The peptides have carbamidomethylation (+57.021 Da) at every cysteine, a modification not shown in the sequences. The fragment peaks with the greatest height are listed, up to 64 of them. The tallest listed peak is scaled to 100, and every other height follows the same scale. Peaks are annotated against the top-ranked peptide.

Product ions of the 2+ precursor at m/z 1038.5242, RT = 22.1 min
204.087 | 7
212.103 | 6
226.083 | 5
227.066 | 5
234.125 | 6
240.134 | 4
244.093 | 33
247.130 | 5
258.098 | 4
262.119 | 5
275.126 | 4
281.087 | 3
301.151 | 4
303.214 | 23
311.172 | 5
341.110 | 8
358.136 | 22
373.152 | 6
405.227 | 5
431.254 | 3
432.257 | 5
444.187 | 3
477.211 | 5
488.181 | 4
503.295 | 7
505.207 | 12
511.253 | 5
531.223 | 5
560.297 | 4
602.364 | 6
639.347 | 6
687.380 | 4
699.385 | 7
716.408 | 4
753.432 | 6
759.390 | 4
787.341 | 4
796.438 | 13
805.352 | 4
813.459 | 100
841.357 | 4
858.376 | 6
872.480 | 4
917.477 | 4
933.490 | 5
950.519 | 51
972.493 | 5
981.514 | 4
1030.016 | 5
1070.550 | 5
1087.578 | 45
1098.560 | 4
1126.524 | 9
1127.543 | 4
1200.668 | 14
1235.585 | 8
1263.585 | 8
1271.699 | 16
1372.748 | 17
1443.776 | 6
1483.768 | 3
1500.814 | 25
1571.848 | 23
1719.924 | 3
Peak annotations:
212.10	PN internal
226.08	b(2)-H2O
227.07	b(2)-NH3
234.13	NF-CO internal
244.09	b(2)
247.13	HH-CO internal
262.12	NF internal
275.13	HH internal
301.15	AGAT internal
303.21	y(2)
311.17	PNV internal
341.11	b(3)-NH3
358.14	b(3)
432.26	y(3)
477.21	a(4)
488.18	b(4)-NH3
503.30	y(4)
505.21	b(4)
511.25	PNVAE internal
602.36	y(5)
639.35	PNVAEK internal
699.39	y(6)-NH3
716.41	y(6)
787.34	b(8)-H2O
796.44	y(7)-NH3
805.35	b(8)
813.46	y(7)
858.38	b(9)-H2O
933.49	y(8)-NH3
950.52	y(8)
972.49	y(18)-NH3 2+
1030.02	parent-NH3 2+
1070.55	y(9)-NH3
1087.58	y(9)
1126.52	b(11)
1200.67	y(10)
1263.59	b(12)
1271.70	y(11)
1372.75	y(12)
1443.78	y(13)
1483.77	y(14)-NH3
1500.81	y(14)
1571.85	y(15)
Sequences that fit:
1. DQNFAGATAIHHPNVAEKR (0.99)
Modifications: none
Chemical formula: C89H138N30O28
Theoretical neutral mass: 2075.0297 Da
Mass error: +2.0 ppm
Bond coverage: 16 of 18
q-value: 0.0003
Protein's organism: Lysobacter enzymogenes
Measured neutral mass: 2075.034 Da
Order taken from the database: D1-Q2, K18-R19

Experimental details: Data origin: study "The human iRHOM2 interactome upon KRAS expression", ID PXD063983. Organism: Homo sapiens. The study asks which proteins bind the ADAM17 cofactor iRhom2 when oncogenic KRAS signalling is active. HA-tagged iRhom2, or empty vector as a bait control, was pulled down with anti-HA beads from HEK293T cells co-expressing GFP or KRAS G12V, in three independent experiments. Experimental condition: material: cells (anti-HA immunoprecipitate); genotype: empty vector; treatment: KRAS G12V expression; medium: DMEM high glucose with 10% FBS; extract: anti-HA pull-down, on-bead tryptic digest. Enzymatic digestion was performed using trypsin. Instrument used: Q Exactive. Fragmentation used: HCD.